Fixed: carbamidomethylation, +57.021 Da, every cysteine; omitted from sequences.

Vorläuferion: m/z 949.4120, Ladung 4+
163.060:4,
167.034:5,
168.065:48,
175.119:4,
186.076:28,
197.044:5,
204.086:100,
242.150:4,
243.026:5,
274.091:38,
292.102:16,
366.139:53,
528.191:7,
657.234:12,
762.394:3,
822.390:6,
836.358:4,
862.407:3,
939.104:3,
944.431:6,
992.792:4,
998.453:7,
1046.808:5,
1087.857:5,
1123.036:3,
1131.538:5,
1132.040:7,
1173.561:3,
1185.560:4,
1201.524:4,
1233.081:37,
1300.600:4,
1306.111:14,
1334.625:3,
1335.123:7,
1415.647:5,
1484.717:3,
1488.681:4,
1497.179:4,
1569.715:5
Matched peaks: 175.119: y1 +R; 836.358: y6; 1201.524: y9 +EHV; 1300.600: y10 +V; 1484.717: y12 +AL; 168.065: HexNAc-2H2O oxonium; 186.076: HexNAc-H2O oxonium; 204.086: HexNAc oxonium; 274.091: NeuAc-H2O oxonium; 292.102: NeuAc oxonium; 366.139: HexHexNAc oxonium; 528.191: Hex2HexNAc oxonium; 657.234: HexHexNAcNeuAc oxonium; 822.390: Y1+++; 1131.538: Y0++; 1233.081: Y1++; 1306.111: Y1+Fuc++; 1334.625: Y2++; 1415.647: Y3++; 1132.040: Y0++ isotope; 1335.123: Y2++ isotope
Candidate: TN[Glycan:HexNAc3Hex3Fuc1NeuAc1]STFVQALVEHVKEECDR
Chance of being right: 0.90
Alternative assignments: none in contention
Modified residues: an N-glycan of composition HexNAc3Hex3Fuc1NeuAc1 on N2
Elemental formula: C154H248N32O76S
Theoretical neutral mass: 3793.6246 Da
Intensity explained: 83%
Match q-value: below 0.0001
Precursor neutral mass: 3793.619 Da

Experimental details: Digestion of the proteins employed trypsin. MS2 fragmentation method: HCD.